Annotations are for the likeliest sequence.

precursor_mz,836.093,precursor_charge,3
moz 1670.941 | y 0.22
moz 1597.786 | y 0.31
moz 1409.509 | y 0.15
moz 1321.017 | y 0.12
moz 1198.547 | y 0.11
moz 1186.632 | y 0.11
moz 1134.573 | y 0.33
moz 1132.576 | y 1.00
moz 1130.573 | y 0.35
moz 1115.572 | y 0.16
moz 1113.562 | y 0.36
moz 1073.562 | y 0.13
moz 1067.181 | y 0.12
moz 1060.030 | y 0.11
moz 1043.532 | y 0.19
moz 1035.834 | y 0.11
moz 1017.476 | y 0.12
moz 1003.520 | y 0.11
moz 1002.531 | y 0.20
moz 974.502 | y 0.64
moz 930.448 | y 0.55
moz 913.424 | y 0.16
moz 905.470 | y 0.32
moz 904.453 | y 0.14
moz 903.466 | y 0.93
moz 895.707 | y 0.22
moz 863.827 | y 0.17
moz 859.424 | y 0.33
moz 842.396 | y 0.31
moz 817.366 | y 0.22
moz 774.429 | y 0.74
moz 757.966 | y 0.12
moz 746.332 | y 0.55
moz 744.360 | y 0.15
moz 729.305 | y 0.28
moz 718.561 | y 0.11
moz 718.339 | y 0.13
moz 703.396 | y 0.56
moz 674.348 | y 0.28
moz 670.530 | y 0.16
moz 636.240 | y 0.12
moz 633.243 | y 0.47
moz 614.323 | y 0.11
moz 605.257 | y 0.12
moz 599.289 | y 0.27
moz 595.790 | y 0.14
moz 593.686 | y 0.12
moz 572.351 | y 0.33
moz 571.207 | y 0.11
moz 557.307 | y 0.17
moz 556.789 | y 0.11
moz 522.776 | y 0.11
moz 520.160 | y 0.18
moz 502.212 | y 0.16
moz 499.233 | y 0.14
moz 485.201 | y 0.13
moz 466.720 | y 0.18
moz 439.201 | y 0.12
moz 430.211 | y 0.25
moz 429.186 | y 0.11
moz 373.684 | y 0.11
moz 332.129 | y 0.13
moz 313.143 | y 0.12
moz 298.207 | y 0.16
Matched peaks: internal EAM 332.13, internal AMNL 430.21, b4 502.21, internal C[Carbamidomethyl]NNM 520.16, y5 572.35, a5 605.26, y12-H2O²⁺ 614.32, b5 633.24, y6 703.40, a6 718.34, b6-NH3 729.31, b6 746.33, y7 774.43, b7-NH3 842.40, b7 859.42, y8 903.47, b8-NH3 913.42, b8 930.45, y9 974.50, b9 1043.53, b10-NH3 1113.56, y11-NH3 1115.57, b10 1130.57, y11 1132.58
First choice: IC[Carbamidomethyl]NNMLLAISMIGTAEAMNLGIR
Reliability: 99%
Modified residues: carbamidomethylation on C2
Elemental formula: C105H184N30O32S4
Explained intensity: 59%
Bond coverage: 13 of 22
From protein: 3-hydroxyisobutyrate dehydrogenase, mitochondrial (Hibadh, Q99L13)
Taxon: Mus musculus
Order not shown by the fragments: I1-N4, M11-I12, G13-T14, N19-R23

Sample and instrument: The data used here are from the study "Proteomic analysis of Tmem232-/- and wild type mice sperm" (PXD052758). Organism(s): Mus musculus. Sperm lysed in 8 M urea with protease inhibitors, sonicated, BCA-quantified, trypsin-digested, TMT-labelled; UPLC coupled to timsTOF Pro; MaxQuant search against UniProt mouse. Sample details: material: sperm from caudal epididymis; time: 8 weeks old; multiplexed genotypes: Tmem232 knockout and wild type. The proteins underwent trypsin digestion. MS used: timsTOF Pro. Processing: isotope clusters collapsed and converted to charge 1; other peaks left as measured.